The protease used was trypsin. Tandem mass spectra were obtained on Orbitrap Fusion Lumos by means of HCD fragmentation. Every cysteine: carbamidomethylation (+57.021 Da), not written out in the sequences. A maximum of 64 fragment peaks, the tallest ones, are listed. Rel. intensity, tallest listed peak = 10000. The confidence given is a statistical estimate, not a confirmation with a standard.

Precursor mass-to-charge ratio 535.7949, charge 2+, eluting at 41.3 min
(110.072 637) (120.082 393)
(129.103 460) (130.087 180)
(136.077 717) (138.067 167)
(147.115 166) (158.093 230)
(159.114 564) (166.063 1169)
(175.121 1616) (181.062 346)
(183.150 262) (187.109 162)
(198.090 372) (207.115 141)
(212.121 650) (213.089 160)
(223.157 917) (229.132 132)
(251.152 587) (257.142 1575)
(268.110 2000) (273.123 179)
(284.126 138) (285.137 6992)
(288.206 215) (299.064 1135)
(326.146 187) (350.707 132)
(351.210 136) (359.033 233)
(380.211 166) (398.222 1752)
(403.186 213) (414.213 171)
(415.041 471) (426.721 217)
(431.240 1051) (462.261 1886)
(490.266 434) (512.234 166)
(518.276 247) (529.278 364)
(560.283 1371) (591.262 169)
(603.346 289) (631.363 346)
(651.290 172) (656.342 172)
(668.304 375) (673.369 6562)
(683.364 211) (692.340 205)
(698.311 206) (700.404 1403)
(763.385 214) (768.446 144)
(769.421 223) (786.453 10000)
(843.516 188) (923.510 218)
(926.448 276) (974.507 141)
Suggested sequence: FHILENAAR, 99%
Molecular formula: C48H75N15O13; Calculated mass: 1069.5669 Da; Bonds covered: 6 of 8; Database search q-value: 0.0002
Peak annotations:
175.121,y1 +R
431.240,y4 +NAA
560.283,y5 +E
673.369,y6 +L
786.453,y7 +I
923.510,y8 +H
462.261,y8++
285.137,b2 +FH
398.222,b3 +I
158.093,y1-NH3
229.132,y2-NH3
414.213,y4-NH3
656.342,y6-NH3
768.446,y7-H2O
769.421,y7-NH3
380.211,b3-H2O
257.142,a2
223.157,int. HI-CO
251.152,int. HI
110.072,immonium H
120.082,immonium F